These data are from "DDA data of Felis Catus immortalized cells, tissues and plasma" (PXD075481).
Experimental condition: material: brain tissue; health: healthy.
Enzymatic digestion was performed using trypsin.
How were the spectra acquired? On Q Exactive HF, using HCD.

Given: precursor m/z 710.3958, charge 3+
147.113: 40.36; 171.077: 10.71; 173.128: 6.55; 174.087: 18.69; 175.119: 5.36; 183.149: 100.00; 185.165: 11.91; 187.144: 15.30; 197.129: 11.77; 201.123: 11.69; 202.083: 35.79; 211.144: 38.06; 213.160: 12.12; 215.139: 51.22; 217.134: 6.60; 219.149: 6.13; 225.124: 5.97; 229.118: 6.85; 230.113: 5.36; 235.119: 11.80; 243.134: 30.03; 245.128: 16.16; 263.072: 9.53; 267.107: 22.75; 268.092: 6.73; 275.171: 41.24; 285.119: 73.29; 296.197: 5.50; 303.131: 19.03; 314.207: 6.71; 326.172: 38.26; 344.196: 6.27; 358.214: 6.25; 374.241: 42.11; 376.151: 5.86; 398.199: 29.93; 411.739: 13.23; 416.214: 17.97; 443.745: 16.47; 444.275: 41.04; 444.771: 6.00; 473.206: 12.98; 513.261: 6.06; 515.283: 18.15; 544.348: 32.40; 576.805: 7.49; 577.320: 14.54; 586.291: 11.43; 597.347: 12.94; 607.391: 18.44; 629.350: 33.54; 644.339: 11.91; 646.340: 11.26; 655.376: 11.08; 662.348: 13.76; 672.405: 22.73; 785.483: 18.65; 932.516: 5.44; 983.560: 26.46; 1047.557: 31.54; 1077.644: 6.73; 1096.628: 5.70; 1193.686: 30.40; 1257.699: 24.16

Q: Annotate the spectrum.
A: 147.11 = y1; 174.09 = a2; 183.15 = internal PL-CO; 185.17 = internal IV-CO; 187.14 = internal TI-CO; 197.13 = internal TI-H2O; 201.12 = y2-NH3; 202.08 = b2; 211.14 = internal PL; 213.16 = internal IV; 215.14 = internal TI; 217.13 = internal FP-CO; 229.12 = internal ID; 245.13 = internal FP; 263.07 = internal DM[Oxidation]; 275.17 = y3; 285.12 = b3-H2O; 296.20 = internal TIV-H2O; 303.13 = b3; 314.21 = internal TIV; 326.17 = internal PID; 344.20 = internal VFP; 358.21 = internal FPL; 374.24 = y4; 376.15 = internal IDM[Oxidation]; 398.20 = b4-H2O; 416.21 = b4; 473.21 = internal PIDM[Oxidation]; 515.28 = b5; 544.35 = y6; 586.29 = internal PIDM[Oxidation]L; 597.35 = y12-CH4SO 2+; 629.35 = y12 2+; 644.34 = b6-H2O; 655.38 = y7-NH3; 662.35 = b6; 672.41 = y7; 785.48 = y8; 932.52 = y9; 983.56 = y10-CH4SO; 1047.56 = y10; 1193.69 = y12-CH4SO; 1257.70 = y12

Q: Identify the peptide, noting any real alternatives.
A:
1) NSTIVFPLPIDM[Oxidation]LQGIVGAK, 0.99

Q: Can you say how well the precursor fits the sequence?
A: Against the calculated m/z of 710.3940, the error is +2.5 ppm.

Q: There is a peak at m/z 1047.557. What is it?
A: What appears at m/z 1047.557 is y10, namely the last 10 residues (DMLQGIVGAK), charge 1+.